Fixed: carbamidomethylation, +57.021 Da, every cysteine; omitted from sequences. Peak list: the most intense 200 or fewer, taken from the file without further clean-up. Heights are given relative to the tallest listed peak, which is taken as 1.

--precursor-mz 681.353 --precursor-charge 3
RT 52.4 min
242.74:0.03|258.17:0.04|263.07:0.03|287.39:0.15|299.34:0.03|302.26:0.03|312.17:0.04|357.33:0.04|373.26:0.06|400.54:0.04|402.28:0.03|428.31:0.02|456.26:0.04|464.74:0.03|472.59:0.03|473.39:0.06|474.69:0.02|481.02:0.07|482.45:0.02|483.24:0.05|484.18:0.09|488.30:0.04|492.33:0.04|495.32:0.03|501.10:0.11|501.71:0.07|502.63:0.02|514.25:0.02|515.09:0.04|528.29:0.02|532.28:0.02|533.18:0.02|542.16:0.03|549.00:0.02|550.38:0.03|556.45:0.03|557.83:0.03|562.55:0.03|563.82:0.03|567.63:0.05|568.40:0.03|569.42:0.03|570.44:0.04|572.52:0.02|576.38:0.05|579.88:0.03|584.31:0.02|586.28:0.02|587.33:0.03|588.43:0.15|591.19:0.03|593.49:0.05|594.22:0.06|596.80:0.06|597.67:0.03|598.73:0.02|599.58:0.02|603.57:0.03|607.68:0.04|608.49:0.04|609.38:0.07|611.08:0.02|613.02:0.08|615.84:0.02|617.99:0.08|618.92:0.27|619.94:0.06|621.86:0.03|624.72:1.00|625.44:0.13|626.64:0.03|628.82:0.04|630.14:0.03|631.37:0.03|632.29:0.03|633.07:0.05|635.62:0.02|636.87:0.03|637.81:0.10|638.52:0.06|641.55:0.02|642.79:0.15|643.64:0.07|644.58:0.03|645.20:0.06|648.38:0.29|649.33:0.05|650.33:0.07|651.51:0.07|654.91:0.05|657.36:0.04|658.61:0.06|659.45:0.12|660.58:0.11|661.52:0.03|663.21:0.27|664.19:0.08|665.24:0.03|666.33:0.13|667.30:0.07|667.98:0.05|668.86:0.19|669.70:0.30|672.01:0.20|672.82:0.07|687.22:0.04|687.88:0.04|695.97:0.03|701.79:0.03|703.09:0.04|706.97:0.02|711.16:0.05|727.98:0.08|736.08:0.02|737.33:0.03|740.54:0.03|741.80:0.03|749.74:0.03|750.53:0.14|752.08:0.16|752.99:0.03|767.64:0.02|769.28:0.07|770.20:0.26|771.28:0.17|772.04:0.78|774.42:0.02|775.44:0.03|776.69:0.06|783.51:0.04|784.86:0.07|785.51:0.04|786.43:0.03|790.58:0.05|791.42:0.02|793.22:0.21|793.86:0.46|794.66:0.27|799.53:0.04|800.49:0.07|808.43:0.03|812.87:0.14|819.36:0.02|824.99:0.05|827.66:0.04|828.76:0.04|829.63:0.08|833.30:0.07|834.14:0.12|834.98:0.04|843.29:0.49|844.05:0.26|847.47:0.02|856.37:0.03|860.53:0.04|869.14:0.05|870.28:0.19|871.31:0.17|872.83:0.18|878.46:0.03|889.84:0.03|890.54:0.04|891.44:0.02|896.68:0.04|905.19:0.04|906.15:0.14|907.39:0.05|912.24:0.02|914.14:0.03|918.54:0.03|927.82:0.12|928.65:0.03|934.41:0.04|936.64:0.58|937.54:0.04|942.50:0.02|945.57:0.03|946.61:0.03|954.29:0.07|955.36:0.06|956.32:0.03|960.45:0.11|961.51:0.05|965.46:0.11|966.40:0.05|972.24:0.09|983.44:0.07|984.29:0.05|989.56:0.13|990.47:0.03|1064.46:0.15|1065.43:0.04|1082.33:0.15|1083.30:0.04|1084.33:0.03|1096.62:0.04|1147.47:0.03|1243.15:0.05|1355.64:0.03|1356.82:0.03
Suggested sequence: VAWVSHDSTVCLVDADK[+6.0201]K[+6.0201]
Probability: 99%
PTMs: a heavy SILAC label on K17 and a heavy SILAC label on K18; Theoretical neutral mass: 2041.0341 Da; Intensity explained: 24%; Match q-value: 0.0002; Order not shown by the fragments: H6-D7, S8-T9, C11-L12, A15-D16
Peak annotations: 624.72 y11++, 936.64 y16++, 843.29 y15++, 793.86 y14++, 287.39 y2+, 588.43 y5+, 750.53 y13++, 965.46 b9-H2O+, 960.45 y8+, 972.24 y17++, 613.02 b11-H2O++, 983.44 b9+, 473.39 y4+, 961.51 y8+ isotope, 966.40 b9-H2O+ isotope, 984.29 b9+ isotope, 357.33 b3+, 1355.64 b12+, 1356.82 b12+ isotope

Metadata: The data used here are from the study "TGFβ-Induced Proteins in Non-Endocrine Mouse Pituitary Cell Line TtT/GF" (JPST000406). Organism of origin: Mus musculus. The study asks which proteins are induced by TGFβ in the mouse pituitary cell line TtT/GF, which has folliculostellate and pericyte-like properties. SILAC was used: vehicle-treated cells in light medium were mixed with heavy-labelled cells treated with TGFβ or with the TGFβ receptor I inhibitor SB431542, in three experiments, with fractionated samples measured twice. Sample conditions: strain: TtT/GF; material: cultured cells; silac mix: vehicle (light) and TGFβ (heavy); fraction: fraction 8. Enzyme: trypsin. Acquisition instrument: LTQ Orbitrap. Fragment m/z values are accurate only to about 0.5.